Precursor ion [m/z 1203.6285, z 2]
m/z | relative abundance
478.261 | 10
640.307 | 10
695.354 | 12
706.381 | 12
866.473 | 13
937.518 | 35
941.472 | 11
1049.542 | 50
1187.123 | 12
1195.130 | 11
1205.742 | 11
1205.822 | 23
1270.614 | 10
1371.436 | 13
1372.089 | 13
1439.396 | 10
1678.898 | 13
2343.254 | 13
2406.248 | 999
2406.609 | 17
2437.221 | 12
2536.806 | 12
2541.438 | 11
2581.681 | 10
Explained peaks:
640.307  b5
695.354  y5
866.473  b7
937.518  b8
1049.542  y9
1195.130  precursor-NH3(2+)
2406.248  precursor
Candidate: M[Oxidation]IHELLLALSGYPGSIFTWNK - high
Modified residues: oxidation on M1; Precursor error: -1.2 ppm; Share of listed intensity explained: 84%; Bonds covered: 5 of 20; Source protein: Gamma-tubulin complex component 4 (Tubgcp4, Q9D4F8); Protein positions: 1-21; Species: Mus musculus

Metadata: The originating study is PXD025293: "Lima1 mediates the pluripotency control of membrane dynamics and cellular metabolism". The sample material stems from Mus musculus. Recorded for this sample: treatment: proximity-dependent biotinylation of Lima1 interactors; extract: anti-biotin antibody enrichment of biotinylated peptides. The peptides come from proteins digested with trypsin. MS/MS acquired on timsTOF Pro. Charge deconvolution was applied to those fragments whose charge was readable.